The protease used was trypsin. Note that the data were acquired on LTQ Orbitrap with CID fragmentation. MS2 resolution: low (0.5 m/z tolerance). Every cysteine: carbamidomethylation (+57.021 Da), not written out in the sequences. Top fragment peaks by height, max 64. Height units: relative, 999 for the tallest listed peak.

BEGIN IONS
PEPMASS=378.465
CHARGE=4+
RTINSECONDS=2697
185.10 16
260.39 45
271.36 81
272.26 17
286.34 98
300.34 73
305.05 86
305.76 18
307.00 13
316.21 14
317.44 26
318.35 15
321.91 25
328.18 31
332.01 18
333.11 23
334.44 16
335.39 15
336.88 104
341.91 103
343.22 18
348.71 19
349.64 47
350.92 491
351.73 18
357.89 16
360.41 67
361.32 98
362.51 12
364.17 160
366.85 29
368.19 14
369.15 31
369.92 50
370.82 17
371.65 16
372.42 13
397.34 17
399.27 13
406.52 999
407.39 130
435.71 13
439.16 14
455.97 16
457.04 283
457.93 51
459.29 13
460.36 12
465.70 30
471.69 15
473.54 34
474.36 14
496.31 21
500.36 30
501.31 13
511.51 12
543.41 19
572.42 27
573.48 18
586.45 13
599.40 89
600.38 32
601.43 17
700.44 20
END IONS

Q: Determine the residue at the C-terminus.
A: Lysine [K].

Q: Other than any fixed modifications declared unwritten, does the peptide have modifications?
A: No modification to report.

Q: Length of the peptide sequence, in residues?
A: Its length is 13 residues.

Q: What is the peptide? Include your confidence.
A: VREDVTPGHFILK
Estimated confidence: 0.99

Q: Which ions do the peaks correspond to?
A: 260.39 y2, 271.36 y7³⁺, 300.34 b5²⁺, 305.05 y8³⁺, 341.91 b6-H2O²⁺, 350.92 b6²⁺, 406.52 y7²⁺, 457.04 y8²⁺, 496.31 b9²⁺, 500.36 b4, 501.31 b4 iso1, 599.40 b5, 600.38 b5 iso1, 700.44 b6

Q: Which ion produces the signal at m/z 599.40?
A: The signal at m/z 599.40 corresponds to b5, namely the first 5 residues (VREDV), charge 1+.

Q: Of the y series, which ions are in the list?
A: y2, y7 and y8.